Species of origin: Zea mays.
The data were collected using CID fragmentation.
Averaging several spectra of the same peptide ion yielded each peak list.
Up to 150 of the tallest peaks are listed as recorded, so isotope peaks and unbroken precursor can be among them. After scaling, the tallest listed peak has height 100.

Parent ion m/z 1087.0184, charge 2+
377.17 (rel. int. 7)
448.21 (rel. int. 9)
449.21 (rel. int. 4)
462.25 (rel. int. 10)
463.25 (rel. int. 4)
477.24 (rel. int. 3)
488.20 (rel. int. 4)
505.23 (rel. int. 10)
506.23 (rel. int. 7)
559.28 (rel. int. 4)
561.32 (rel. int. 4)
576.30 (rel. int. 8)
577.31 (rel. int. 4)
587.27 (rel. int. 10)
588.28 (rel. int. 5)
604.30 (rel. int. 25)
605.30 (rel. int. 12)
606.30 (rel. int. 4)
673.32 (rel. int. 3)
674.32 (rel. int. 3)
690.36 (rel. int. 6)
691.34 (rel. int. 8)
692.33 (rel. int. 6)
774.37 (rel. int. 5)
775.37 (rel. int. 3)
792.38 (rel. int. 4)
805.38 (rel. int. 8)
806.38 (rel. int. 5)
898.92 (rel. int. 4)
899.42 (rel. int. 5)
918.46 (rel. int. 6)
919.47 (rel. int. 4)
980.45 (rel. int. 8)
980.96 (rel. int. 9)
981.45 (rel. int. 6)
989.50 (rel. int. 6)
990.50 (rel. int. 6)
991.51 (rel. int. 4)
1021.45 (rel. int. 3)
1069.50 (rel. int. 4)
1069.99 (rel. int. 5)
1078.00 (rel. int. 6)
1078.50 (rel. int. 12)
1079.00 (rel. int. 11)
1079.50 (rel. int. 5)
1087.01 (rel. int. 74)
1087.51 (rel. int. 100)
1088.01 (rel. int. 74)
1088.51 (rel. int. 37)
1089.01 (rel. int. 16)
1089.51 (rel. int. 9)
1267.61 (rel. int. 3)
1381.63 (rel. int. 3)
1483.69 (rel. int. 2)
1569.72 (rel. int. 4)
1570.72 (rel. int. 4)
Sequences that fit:
* VNYAGVSTNN[Deamidated]YALDEVSEVK (90%)
* VNYAGVSTN[Deamidated]NYALDEVSEVK (10%)
Molecular formula: C94H145N23O36
Theoretical neutral mass: 2172.0223 Da
Matched intensity: 93%
Bonds covered: 15 of 19
Peak labels for the leading candidate: 377.17 b3; 448.21 b4; 449.21 b4 isotope; 462.25 y4; 463.25 y4 isotope; 477.24 a5; 488.20 b5-NH3; 505.23 b5; 506.23 b5 isotope; 561.32 y5; 576.30 a6; 577.31 a6 isotope; 587.27 b6-NH3; 588.28 b6-NH3 isotope; 604.30 b6; 605.30 b6 isotope; 606.30 b6 2nd isotope; 673.32 b7-H2O; 690.36 y6; 691.34 b7; 692.33 b7 isotope; 774.37 b8-H2O; 775.37 b8-H2O isotope; 792.38 b8; 805.38 y7; 806.38 y7 isotope; 898.92 y17++; 899.42 y17++ isotope; 918.46 y8; 919.47 y8 isotope; 980.45 y18++; 980.96 y18++ isotope; 981.45 y18++ 2nd isotope; 989.50 y9; 990.50 y9 isotope; 991.51 y9 2nd isotope; 1021.45 b10; 1078.00 prec-H2O++; 1078.50 prec-NH3++; 1079.00 prec-NH3++ isotope; 1079.50 prec-NH3++ 2nd isotope; 1087.01 prec++; 1087.51 prec++ isotope; 1088.01 prec++ 2nd isotope; 1088.51 prec++ 3rd isotope; 1267.61 y11; 1381.63 y12; 1569.72 y14; 1570.72 y14 isotope